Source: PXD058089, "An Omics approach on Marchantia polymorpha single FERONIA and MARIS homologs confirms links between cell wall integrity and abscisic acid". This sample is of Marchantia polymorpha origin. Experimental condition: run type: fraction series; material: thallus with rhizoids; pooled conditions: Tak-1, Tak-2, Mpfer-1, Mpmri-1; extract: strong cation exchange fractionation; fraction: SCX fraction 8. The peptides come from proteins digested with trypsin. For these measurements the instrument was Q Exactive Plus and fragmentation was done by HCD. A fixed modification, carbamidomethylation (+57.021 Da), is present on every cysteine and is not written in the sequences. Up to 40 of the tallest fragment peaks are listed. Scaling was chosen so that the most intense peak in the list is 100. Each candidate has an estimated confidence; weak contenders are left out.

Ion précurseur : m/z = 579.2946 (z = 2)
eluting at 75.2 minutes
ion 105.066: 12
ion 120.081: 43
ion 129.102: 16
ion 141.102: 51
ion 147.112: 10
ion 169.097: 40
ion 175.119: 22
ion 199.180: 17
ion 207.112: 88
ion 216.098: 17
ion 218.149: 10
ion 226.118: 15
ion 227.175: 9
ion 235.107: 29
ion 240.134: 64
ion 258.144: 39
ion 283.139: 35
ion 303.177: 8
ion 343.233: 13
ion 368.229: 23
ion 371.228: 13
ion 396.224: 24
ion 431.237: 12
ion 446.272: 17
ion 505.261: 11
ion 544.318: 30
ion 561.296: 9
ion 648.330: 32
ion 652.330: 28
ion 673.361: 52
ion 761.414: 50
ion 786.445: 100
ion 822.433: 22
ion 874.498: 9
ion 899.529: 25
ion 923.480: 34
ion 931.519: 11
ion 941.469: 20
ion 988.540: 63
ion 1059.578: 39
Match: SFTGLFSAEAK (near certain)
Elemental formula: C53H80N12O17
Cleavages seen: 6 of 10
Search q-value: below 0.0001
Source protein: phospholipid:diacylglycerol acyltransferase (AXG93_3310s1040, A0A176W2L9)
Location: 361-371
Measured neutral mass: 1156.575 Da
Residues whose order the peaks leave open: S1-F2, G4-L5, S7-E9
Explained peaks:
* 147.112 = y1 +K
* 218.149 = y2 +A
* 505.261 = y5 +SAE
* 652.330 = y6 +F
* 822.433 = y8 +GL
* 923.480 = y9 +T
* 235.107 = b2 +SF
* 129.102 = y1-18
* 207.112 = a2
* 120.081 = imm(F)